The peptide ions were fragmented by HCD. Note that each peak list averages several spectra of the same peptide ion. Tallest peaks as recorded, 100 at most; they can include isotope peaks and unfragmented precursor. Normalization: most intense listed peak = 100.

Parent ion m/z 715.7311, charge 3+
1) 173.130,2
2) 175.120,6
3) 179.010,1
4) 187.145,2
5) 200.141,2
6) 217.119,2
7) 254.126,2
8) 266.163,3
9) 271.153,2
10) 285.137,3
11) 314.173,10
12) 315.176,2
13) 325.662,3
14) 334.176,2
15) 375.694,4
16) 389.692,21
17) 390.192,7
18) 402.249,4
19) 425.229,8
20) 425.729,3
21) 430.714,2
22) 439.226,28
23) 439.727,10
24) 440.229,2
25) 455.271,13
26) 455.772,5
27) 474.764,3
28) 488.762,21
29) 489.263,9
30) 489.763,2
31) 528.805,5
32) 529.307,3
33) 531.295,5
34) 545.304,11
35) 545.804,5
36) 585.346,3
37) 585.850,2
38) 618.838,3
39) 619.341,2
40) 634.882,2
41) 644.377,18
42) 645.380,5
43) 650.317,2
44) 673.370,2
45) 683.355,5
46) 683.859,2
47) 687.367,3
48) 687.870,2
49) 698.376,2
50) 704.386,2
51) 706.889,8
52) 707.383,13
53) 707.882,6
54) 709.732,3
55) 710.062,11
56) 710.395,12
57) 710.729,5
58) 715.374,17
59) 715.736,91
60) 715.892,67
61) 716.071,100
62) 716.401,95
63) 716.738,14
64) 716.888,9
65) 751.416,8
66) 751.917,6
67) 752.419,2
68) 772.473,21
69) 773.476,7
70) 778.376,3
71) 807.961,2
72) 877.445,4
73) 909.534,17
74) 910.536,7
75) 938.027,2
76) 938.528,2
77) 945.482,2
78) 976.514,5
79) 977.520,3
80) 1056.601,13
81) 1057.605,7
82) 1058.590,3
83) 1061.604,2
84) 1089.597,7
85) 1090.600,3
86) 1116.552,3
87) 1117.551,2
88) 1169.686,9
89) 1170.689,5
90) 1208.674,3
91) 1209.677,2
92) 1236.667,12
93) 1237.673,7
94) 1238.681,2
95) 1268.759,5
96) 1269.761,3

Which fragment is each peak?
175.120 (y1) | 254.126 (b2-NH3) | 266.163 (internal-HK) | 271.153 (b2) | 285.137 (internal-FH) | 325.662 (b5 2+) | 389.692 (b6 2+) | 390.192 (b6 2+ 13C) | 402.249 (y3) | 430.714 (b7-NH3 2+) | 439.226 (b7 2+) | 439.727 (b7 2+ 13C) | 440.229 (b7 2+ 13C2) | 455.271 (y7 2+) | 455.772 (y7 2+ 13C) | 488.762 (b8 2+) | 489.263 (b8 2+ 13C) | 489.763 (b8 2+ 13C2) | 528.805 (y8 2+) | 529.307 (y8 2+ 13C) | 531.295 (y4) | 545.304 (b9 2+) | 545.804 (b9 2+ 13C) | 585.346 (y9 2+) | 585.850 (y9 2+ 13C) | 618.838 (b10 2+) | 619.341 (b10 2+ 13C) | 634.882 (y10 2+) | 644.377 (y5) | 645.380 (y5 13C) | 650.317 (b5) | 687.367 (b11 2+) | 687.870 (b11 2+ 13C) | 709.732 (parent-H2O 3+) | 710.062 (parent-NH3 3+) | 710.395 (parent-NH3 3+ 13C) | 710.729 (parent-NH3 3+ 13C2) | 715.736 (parent 3+) | 716.071 (parent 3+ 13C) | 716.401 (parent 3+ 13C2) | 716.738 (parent 3+ 13C3) | 751.416 (b12 2+) | 751.917 (b12 2+ 13C) | 752.419 (b12 2+ 13C2) | 772.473 (y6) | 773.476 (y6 13C) | 778.376 (b6) | 807.961 (b13 2+) | 877.445 (b7) | 909.534 (y7) | 910.536 (y7 13C) | 938.027 (y15 2+) | 938.528 (y15 2+ 13C) | 976.514 (b8) | 977.520 (b8 13C) | 1056.601 (y8) | 1057.605 (y8 13C) | 1061.604 (a9) | 1089.597 (b9) | 1090.600 (b9 13C) | 1169.686 (y9) | 1170.689 (y9 13C) | 1208.674 (a10) | 1209.677 (a10 13C) | 1236.667 (b10) | 1237.673 (b10 13C) | 1238.681 (b10 13C2) | 1268.759 (y10) | 1269.761 (y10 13C)

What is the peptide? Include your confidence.
NRHNQQVVLFHKLENLR (prob. 99%)

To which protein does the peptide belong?
Dual-action ribosomal maturation protein DarP (darP, P0A8X0), residues 106 to 122.

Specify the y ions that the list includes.
y1, y3, y4, y5, y6, y7, y8, y9, y10 and y15.